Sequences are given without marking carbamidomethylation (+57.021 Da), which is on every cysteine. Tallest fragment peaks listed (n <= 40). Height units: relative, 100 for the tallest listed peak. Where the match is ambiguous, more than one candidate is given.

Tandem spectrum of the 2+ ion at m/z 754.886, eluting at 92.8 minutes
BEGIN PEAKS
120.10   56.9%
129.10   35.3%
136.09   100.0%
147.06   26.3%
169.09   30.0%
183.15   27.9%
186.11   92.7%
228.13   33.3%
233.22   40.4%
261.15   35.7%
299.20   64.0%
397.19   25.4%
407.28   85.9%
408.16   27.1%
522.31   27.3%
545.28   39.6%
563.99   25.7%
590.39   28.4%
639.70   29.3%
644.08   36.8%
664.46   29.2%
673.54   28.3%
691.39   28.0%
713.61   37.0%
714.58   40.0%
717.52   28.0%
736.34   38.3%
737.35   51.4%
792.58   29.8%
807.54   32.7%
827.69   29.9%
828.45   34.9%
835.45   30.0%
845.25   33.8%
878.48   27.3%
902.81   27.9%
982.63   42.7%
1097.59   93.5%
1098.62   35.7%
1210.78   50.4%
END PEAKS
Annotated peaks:
  120.10 immonium F
  129.10 y1-H2O
  136.09 immonium Y
  147.06 y1
  169.09 b2-NH3
  186.11 b2
  299.20 b3
  407.28 y3
  408.16 y3 M+1
  522.31 y4
  835.45 y7
  982.63 y8
  1097.59 y9
  1098.62 y9 M+1
  1210.78 y10
Putative peptide: ANLLDFEALDPYK, probability 0.99
Modifications: none
Chemical formula: C70H105N15O22
Calculated monoisotopic mass: 1507.7559 Da
Matched intensity: 49%
Backbone bonds with an ion: 8 of 12
Measured neutral mass: 1507.757 Da

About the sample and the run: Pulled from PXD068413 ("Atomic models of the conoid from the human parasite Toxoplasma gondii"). Taxon: Toxoplasma gondii. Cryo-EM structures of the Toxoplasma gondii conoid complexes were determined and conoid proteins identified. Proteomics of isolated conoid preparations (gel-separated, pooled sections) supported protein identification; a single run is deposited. Peptides were produced with trypsin as the protease. Data acquired on Orbitrap Eclipse. MS2 resolution: low (0.5 m/z tolerance).